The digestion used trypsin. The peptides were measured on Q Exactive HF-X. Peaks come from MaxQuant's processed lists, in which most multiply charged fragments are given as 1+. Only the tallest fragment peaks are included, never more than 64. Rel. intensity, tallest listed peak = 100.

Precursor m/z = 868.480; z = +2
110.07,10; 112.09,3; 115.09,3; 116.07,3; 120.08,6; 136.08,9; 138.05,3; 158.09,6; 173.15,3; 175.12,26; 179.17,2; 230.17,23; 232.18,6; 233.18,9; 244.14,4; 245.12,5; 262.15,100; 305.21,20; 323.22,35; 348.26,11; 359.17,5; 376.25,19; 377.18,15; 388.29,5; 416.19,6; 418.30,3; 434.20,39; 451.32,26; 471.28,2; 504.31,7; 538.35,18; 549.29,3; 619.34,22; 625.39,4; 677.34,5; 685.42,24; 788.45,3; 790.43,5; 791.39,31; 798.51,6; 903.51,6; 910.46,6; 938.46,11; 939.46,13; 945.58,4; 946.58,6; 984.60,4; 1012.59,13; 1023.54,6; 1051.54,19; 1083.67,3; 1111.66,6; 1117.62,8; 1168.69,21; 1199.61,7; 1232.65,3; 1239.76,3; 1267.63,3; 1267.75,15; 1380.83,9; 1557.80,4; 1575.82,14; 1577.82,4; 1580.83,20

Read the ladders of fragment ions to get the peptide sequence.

The precursor, m/z 868.480 with charge state 2+, has neutral mass 1734.945 Da.

The y series goes from the C-terminus, and its starting value is water plus a proton (19.018):
y1 451.32: +432.30 = K(+304.21)
y2 538.35: +87.03 = S
y3 685.42: +147.07 = F
y4 798.51: +113.09 = L/I
y5 945.58: +147.07 = F
y7 1117.62: +172.04 = possibly D + G
y8 1232.65: +115.03 = D
Interval from the last y ion to the full peptide (MH+): 503.30 = possibly A + Q, after taking off the terminal +304.21

b ions read from the N-terminal end; the starting point is a proton (1.007):
b1 376.25: +375.24 = A with the terminal +304.21
b2 504.31: +128.06 = Q
b3 619.34: +115.03 = D
b5 791.39: +172.05 = possibly D + G
b6 938.46: +147.07 = F
b7 1051.54: +113.08 = L/I
Interval from the last b ion to the full peptide (MH+ less H2O): 666.40 = residues left unassigned

From these steps alone: (tmtpro)-AQD<172.05>FLFSK(tmtpro). L is written for L/I.

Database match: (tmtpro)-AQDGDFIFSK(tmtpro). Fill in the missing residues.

GD accounts for the 172.05 gap (calc. 172.048).
Calculated mass 1734.944 Da; observed 1734.945 Da.

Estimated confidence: almost certain
Explained peaks: 120.08 = immonium F, 305.21 = whole tag, 348.26 = a1+, 376.25 = b1+, 451.32 = y1+, 504.31 = b2+, 538.35 = y2+, 619.34 = b3+, 685.42 = y3+, 791.39 = b5+, 798.51 = y4+, 910.46 = a6+, 938.46 = b6+, 939.46 = b6+ M+1, 945.58 = y5+, 1023.54 = a7+, 1051.54 = b7+, 1117.62 = y7+, 1232.65 = y8+, 1267.63 = b9-H2O+